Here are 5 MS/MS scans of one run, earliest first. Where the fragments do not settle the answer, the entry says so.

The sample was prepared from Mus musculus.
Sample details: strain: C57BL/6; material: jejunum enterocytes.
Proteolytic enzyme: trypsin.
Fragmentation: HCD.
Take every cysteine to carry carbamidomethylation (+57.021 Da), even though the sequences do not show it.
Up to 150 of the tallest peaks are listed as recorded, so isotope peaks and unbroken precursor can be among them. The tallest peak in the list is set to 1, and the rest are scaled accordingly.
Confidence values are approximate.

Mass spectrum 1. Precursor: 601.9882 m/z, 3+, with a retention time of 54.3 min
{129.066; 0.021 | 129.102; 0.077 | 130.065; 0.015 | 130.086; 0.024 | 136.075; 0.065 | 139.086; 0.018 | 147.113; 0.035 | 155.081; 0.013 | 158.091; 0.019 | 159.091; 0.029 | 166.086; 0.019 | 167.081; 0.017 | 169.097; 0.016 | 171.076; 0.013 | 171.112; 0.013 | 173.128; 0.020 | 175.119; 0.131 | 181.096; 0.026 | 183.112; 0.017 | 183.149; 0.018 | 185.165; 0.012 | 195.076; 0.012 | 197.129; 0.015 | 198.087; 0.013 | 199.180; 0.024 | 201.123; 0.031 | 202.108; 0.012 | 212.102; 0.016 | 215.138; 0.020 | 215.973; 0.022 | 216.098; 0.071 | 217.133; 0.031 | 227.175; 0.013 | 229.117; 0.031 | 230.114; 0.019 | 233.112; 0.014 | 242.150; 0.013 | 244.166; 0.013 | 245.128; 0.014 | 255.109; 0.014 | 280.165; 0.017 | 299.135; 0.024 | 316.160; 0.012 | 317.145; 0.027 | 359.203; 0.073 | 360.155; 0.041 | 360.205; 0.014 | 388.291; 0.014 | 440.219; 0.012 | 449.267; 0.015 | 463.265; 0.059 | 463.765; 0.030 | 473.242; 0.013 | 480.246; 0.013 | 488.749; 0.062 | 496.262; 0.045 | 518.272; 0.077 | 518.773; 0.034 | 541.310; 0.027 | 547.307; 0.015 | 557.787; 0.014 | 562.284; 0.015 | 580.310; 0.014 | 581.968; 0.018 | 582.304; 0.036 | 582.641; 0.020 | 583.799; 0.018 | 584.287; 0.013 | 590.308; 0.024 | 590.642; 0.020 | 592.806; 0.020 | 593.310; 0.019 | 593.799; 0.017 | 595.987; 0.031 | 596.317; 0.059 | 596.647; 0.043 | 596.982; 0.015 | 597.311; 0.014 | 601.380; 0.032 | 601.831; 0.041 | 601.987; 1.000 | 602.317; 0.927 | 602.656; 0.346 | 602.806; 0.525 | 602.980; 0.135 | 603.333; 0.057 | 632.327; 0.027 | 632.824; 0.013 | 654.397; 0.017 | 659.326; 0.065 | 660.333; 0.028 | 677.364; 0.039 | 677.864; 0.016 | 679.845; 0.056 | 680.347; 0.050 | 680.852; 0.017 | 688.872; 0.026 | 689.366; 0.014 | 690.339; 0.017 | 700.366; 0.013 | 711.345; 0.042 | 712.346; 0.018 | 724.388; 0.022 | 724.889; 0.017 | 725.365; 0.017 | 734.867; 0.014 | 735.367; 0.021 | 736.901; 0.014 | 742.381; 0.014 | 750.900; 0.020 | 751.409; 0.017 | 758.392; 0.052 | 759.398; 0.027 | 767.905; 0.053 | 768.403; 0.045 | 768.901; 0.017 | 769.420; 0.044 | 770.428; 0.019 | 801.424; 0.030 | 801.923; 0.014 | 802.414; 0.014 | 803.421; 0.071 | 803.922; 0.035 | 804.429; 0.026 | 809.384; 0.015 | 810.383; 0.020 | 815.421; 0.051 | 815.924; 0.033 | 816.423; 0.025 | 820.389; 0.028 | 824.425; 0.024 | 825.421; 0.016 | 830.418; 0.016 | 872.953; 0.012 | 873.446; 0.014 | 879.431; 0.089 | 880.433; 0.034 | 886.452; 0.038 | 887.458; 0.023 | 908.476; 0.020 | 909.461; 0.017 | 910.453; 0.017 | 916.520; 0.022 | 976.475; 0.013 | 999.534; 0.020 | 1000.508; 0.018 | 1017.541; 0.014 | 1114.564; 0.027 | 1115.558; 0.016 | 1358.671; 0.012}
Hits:
- (+42.01)-RASALIDRPAPYFER (65%)
Neutral mass: 1802.943 Da
Fragment annotation:
parent^3+	601.987
parent^3+ iso1	602.317
parent^3+ iso2	602.656
y1	175.119
y7	879.431
y8^2+	518.272
y14^2+	803.421
imm. Y	136.075
parent-NH3^3+	596.317
b8^2+	463.265
y13^2+	767.905
b14^2+	815.421
y13^2+ iso1	768.403
b7	769.420
parent-NH3^3+ iso1	596.647
y5	711.345
b12^2+	677.364
y14^2+ iso1	803.922
y8^2+ iso1	518.773
y7 iso1	880.433
b14^2+ iso1	815.924
parent-H2O^3+	595.987
b8^2+ iso1	463.765
y10^2+	632.327
b5	541.310
y11^2+	688.872
y14^2+ iso2	804.429
b14^2+ iso2	816.423
y4-NH3^2+	299.135
y12^2+	724.388
b13^2+	750.900
y1-NH3	158.091
b7 iso1	770.428
int(ASA)	230.114
y5 iso1	712.346
y12^2+ iso1	724.889
y13^2+ iso2	768.901
b6	654.397
int(ASA-H2O)	212.102
b12^2+ iso1	677.864
b10^2+	547.307
parent-NH3^3+ iso2	596.982
b13-NH3^2+	742.381
parent-NH3^3+ iso3	597.311
y10^2+ iso1	632.824
y7^2+	440.219

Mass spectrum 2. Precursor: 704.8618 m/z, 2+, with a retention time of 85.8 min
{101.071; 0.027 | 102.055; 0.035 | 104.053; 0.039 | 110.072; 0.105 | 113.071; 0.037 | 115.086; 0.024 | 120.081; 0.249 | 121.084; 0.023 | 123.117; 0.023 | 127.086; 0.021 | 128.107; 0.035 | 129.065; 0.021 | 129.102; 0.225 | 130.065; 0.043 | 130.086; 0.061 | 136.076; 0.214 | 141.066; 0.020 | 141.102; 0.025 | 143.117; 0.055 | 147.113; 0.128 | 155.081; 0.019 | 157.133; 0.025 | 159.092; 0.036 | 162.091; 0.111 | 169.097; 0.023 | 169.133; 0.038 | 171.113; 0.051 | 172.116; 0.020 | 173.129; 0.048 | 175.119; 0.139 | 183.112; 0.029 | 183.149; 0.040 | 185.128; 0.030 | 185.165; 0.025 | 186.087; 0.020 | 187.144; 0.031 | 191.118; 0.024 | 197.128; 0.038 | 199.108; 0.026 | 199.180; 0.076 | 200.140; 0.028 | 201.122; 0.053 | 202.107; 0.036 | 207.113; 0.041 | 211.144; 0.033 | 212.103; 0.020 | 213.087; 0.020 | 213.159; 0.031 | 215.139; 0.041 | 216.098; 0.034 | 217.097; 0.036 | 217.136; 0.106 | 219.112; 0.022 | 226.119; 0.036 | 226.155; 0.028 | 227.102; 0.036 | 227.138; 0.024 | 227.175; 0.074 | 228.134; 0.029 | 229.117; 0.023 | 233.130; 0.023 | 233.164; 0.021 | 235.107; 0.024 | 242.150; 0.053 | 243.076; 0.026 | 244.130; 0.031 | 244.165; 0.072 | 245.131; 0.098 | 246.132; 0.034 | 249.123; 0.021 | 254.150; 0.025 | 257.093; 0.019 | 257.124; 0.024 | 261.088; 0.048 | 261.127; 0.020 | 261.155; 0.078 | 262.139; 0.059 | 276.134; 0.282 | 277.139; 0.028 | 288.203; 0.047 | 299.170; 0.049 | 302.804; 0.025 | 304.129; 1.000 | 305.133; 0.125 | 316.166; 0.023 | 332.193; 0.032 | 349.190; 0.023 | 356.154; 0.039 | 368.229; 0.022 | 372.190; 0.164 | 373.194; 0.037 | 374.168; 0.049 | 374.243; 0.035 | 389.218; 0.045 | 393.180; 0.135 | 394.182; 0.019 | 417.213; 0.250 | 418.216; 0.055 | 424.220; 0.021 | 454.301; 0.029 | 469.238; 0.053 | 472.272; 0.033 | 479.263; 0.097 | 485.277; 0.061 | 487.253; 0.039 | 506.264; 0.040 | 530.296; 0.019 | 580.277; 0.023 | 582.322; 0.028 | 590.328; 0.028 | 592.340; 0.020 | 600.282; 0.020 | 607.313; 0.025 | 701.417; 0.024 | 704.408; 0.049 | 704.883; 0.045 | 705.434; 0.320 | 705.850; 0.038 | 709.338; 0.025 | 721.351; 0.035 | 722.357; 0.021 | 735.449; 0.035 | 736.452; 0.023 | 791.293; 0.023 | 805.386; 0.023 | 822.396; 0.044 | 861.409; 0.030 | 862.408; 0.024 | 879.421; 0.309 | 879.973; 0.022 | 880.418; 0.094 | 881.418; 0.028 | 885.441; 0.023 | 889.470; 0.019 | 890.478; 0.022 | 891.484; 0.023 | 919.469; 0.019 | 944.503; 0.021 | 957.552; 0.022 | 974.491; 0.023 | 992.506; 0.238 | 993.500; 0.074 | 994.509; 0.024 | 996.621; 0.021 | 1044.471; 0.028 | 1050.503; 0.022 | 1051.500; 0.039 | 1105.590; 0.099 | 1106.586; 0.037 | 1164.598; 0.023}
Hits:
- (+26.02)-YNILGTNTIMDK (90%)
Bonds covered: 10 of 11; Neutral mass: 1407.709 Da
Fragment annotation:
b2	304.129
y8	879.421
a2	276.134
b3	417.213
y9	992.506
y1-H2O	129.102
imm. Y	136.076
y3	393.180
y1	147.113
b2 iso1	305.133
a1	162.091
int(IM-CO)	217.136
y10	1105.590
int(IM)	245.131
y8 iso1	880.418
int(IL-CO)	199.180
int(IL)	227.175
y1-NH3	130.086
y2	262.139
b3 iso1	418.216
int(LG-CO)	143.117
int(LG)	171.113
int(GTNT)	374.168
a3	389.218
y7	822.396
int(TI)	215.139
y4	506.264
imm. M	104.053
int(TI-H2O)	197.128
y10 iso1	1106.586
y6	721.351
int(IM) iso1	246.132
int(TN)	216.098
y2-H2O	244.130
int(TI-CO)	187.144
y8-H2O	861.409
int(NI)	228.134
int(NI-CO)	200.140
y8 iso2	881.418
a2 iso1	277.139
y5	607.313
y8-H2O iso1	862.408
b8-H2O	885.441
y9-H2O	974.491
y6 iso1	722.357
b4	530.296
y3 iso1	394.182

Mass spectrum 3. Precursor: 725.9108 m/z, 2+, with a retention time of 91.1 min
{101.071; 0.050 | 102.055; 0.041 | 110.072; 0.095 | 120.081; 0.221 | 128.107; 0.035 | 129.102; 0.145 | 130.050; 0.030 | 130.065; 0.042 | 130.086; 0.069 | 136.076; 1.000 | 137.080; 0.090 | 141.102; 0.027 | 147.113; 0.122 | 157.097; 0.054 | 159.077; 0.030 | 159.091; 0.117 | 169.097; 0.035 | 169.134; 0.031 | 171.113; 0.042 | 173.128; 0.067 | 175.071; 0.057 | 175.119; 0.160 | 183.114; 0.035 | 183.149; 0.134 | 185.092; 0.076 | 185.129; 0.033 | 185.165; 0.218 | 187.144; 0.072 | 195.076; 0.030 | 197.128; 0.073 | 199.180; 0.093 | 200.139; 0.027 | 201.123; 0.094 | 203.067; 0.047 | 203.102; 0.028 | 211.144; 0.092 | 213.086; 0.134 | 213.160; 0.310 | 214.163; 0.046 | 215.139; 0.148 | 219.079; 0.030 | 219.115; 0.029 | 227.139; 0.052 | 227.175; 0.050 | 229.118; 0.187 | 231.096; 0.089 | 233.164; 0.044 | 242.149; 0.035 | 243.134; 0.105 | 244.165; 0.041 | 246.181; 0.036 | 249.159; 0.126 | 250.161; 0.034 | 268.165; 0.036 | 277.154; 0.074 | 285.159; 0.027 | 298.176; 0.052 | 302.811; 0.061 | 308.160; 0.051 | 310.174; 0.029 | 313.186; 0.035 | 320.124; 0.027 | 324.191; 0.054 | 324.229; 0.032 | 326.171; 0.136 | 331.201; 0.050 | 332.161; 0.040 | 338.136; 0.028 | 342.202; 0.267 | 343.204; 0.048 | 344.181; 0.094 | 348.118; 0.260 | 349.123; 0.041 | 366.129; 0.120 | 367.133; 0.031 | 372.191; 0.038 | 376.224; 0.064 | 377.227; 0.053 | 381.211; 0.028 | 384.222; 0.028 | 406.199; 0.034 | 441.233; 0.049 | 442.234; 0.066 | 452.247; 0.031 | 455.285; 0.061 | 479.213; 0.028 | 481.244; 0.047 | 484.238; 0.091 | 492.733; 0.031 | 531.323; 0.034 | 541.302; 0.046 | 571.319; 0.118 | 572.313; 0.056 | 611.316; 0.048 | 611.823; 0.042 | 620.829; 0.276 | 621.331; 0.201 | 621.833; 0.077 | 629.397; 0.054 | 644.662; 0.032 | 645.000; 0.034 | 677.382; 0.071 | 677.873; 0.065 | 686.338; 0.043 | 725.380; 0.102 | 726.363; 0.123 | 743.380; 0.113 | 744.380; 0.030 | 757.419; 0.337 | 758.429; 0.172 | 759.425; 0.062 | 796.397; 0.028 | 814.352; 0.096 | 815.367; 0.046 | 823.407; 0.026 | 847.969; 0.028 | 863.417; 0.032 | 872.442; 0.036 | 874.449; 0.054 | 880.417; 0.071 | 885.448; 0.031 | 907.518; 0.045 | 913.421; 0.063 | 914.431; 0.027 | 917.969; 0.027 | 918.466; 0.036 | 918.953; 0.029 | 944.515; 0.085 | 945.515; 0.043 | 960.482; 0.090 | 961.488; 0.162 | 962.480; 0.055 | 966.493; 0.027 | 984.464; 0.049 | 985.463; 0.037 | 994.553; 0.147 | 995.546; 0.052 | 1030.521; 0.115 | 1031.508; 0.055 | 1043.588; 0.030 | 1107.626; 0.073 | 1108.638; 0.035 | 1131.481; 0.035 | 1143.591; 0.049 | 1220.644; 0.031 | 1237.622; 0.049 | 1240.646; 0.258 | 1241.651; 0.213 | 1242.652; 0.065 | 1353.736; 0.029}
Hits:
- (+42.01)-STLISTAVALAAYK (35%)
Neutral mass: 1449.807 Da
Fragment annotation:
imm. Y	136.076
y10	994.553
y1-H2O	129.102
b3-H2O	326.171
b2-H2O	213.086
y1	147.113
b3	344.181
imm. Y iso1	137.080
b2	231.096
y11	1107.626
y1-NH3	130.086
y9	907.518
a1	102.055
y11 iso1	1108.638
int(AVA)	242.149
y4	452.247
b1	130.050
y2	310.174
y3	381.211
a2	203.102

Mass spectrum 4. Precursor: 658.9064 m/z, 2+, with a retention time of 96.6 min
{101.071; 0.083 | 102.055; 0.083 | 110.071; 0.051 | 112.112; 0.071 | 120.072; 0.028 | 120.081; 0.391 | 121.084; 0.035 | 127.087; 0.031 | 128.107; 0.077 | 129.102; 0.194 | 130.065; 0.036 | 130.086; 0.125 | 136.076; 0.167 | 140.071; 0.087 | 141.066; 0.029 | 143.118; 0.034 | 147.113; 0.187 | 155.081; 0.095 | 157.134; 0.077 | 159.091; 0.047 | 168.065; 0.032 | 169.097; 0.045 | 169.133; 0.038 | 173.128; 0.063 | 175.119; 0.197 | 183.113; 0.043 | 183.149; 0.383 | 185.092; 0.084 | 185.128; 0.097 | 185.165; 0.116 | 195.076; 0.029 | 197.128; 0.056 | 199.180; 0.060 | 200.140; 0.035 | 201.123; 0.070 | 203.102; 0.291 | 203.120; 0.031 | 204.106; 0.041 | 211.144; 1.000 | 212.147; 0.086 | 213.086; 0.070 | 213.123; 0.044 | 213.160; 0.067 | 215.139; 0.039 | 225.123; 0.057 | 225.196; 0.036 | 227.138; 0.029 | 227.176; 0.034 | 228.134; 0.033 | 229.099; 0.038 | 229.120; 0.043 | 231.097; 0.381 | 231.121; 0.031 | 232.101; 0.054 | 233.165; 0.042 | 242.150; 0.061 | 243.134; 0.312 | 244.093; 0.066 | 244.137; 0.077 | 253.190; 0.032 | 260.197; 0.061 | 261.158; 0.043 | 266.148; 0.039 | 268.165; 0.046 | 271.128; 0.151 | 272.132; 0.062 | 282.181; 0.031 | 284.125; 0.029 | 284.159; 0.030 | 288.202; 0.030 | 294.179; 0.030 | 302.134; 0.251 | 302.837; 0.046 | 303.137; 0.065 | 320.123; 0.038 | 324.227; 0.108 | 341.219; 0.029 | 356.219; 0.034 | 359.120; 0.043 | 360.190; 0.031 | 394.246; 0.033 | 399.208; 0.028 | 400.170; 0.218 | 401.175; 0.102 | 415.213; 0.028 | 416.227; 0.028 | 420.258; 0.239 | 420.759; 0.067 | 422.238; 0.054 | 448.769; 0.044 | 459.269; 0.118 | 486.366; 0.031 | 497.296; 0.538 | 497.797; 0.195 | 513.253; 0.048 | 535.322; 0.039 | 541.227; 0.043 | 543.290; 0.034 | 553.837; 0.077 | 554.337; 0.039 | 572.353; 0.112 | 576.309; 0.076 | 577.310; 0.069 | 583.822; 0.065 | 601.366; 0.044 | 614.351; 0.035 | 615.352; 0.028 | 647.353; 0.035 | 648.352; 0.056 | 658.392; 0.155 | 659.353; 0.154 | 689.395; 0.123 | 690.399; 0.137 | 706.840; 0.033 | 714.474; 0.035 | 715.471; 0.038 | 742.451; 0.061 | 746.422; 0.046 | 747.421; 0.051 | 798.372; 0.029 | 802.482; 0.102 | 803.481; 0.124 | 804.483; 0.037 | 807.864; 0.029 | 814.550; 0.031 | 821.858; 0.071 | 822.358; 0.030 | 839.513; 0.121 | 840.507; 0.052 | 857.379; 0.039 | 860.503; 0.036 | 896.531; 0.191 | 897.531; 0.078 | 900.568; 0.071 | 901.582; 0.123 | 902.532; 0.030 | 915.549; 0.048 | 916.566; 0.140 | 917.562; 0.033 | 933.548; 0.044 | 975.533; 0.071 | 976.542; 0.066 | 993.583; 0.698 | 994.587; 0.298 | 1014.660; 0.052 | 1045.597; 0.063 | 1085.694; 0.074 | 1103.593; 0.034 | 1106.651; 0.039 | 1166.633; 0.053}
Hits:
- (+26.02)-LALPGPGLLGLNR (75%)
Neutral mass: 1315.798 Da
Fragment annotation:
b2	211.144
y10	993.583
y10^2+	497.296
a2	183.149
y10 iso1	994.587
y8^2+	420.258
y1	175.119
y10^2+ iso1	497.797
y9	896.531
y8	839.513
y4	459.269
y5	572.353
b3	324.227
b2 iso1	212.147
y9 iso1	897.531
y11^2+	553.837
a1	112.112
y8^2+ iso1	420.759
y7	742.451
int(PGPGL)	422.238
int(LPG)	268.165
y9^2+	448.769
int(PGPGLL)	535.322
y11^2+ iso1	554.337
int(ALP)	282.181
int(GLLG)	341.219

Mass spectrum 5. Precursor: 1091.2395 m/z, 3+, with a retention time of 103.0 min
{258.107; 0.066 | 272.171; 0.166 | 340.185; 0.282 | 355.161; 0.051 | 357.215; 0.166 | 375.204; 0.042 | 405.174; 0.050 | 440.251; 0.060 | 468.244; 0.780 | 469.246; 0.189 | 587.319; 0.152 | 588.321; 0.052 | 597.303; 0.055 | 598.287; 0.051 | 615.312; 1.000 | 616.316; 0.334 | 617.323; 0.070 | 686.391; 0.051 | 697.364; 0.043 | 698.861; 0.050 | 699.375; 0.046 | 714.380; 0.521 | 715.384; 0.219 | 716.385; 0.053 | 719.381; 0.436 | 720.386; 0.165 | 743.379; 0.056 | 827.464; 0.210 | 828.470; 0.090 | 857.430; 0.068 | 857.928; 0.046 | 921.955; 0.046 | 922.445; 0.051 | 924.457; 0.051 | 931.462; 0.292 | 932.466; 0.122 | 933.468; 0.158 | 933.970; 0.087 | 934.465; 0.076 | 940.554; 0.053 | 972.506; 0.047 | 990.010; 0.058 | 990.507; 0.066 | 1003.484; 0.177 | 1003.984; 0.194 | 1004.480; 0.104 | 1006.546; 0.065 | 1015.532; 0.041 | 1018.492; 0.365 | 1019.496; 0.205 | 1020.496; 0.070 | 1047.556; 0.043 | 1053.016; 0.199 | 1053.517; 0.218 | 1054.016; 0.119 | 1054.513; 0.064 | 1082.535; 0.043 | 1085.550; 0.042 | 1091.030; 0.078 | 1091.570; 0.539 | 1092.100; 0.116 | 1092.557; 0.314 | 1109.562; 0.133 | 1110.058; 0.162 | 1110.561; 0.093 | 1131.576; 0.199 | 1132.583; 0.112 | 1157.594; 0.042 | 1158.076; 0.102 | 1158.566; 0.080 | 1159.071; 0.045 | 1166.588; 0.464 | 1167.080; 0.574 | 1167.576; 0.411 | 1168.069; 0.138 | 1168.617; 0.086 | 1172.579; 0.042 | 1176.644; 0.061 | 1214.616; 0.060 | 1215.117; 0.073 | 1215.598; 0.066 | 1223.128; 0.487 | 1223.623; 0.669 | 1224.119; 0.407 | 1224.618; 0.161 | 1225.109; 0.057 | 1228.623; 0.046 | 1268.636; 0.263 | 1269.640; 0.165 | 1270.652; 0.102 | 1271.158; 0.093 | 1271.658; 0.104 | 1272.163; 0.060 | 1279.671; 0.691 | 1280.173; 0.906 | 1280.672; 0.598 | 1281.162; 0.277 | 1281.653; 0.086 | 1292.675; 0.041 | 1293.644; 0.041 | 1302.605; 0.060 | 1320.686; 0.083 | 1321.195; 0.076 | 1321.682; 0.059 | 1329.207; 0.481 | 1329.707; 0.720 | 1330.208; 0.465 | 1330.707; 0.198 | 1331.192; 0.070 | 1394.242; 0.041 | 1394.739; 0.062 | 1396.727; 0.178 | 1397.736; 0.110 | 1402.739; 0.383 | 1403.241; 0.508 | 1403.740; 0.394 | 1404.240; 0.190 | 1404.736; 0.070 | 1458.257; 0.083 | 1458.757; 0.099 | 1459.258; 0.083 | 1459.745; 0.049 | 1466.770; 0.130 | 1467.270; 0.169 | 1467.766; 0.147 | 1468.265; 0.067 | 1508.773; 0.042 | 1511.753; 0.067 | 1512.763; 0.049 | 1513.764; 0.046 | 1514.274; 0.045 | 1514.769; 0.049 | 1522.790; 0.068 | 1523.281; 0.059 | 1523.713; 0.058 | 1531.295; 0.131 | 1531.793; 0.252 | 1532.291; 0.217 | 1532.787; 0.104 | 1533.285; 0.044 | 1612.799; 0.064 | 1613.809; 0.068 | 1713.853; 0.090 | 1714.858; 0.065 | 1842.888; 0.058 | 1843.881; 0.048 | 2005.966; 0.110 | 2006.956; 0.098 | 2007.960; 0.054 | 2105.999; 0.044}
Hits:
- (+26.02)-LAEQFVLLNLVYETTDKHLSPDGQYVPR (85%)
Bonds covered: 21 of 27; Neutral mass: 3270.697 Da
Fragment annotation:
b5	615.312
y22^2+ iso1	1280.173
b4	468.244
y23^2+ iso1	1329.707
y22^2+	1279.671
y21^2+ iso1	1223.623
y22^2+ iso2	1280.672
y20^2+ iso1	1167.080
b6	714.380
y24^2+ iso1	1403.241
y21^2+	1223.128
y23^2+	1329.207
y23^2+ iso2	1330.208
y20^2+	1166.588
y6	719.381
y20^2+ iso2	1167.576
y21^2+ iso2	1224.119
y24^2+ iso2	1403.740
y24^2+	1402.739
y9	1018.492
b5 iso1	616.316
y8	931.462
b3	340.185
y11	1268.636
y26^2+ iso1	1531.793
b6 iso1	715.384
y18^2+ iso1	1053.517
y26^2+ iso2	1532.291
b7	827.464
y9 iso1	1019.496
y10	1131.576
y18^2+	1053.016
y23^2+ iso3	1330.707
y17^2+ iso1	1003.984
y24^2+ iso3	1404.240
b4 iso1	469.246
y12	1396.727
y17^2+	1003.484
y25^2+ iso1	1467.270
y2	272.171
y11 iso1	1269.640
y6 iso1	720.386
y19^2+ iso1	1110.058
y21^2+ iso3	1224.618
a5	587.319
y25^2+ iso2	1467.766
y20^2+ iso3	1168.069
y19^2+	1109.562
y26^2+	1531.295
y25^2+	1466.770
y8 iso1	932.466
y18^2+ iso2	1054.016
y10 iso1	1132.583
y17	2005.966
y12 iso1	1397.736
y17^2+ iso2	1004.480
y26^2+ iso3	1532.787
y11 iso3	1271.658
y11 iso2	1270.652
y20-NH3^2+	1158.076
y25-NH3^2+ iso1	1458.757
y17 iso1	2006.956
y19^2+ iso2	1110.561
y15	1713.853
b7 iso1	828.470
y25-NH3^2+ iso2	1459.258
y23-NH3^2+	1320.686
y25-NH3^2+	1458.257
y23-NH3^2+ iso1	1321.195
y21-NH3^2+ iso1	1215.117
b5 iso2	617.323
y9 iso2	1020.496
y14 iso1	1613.809
y15^2+	857.430
y26-NH3^2+	1522.790
y13	1511.753
y25^2+ iso3	1468.265
int(EQ)	258.107
y15 iso1	1714.858
y18^2+ iso3	1054.513
y14	1612.799
y24-NH3^2+ iso1	1394.739
a4	440.251
y21-NH3^2+	1214.616
y26-NH3^2+ iso1	1523.281
y16	1842.888
b5-H2O	597.303
y17 iso2	2007.960
b8	940.554
b6 iso2	716.385
a5 iso1	588.321
a6	686.391
b5-NH3	598.287
int(EQF)	405.174
y12^2+	698.861
y13 iso1	1512.763
y13 iso3	1514.769
y16 iso1	1843.881
y15^2+ iso1	857.928
y16^2+	921.955
y13 iso2	1513.764
b6-NH3	697.364
parent-NH3^3+	1085.550
int(QFV)	375.204
y20-H2O^2+	1157.594
y24-NH3^2+	1394.242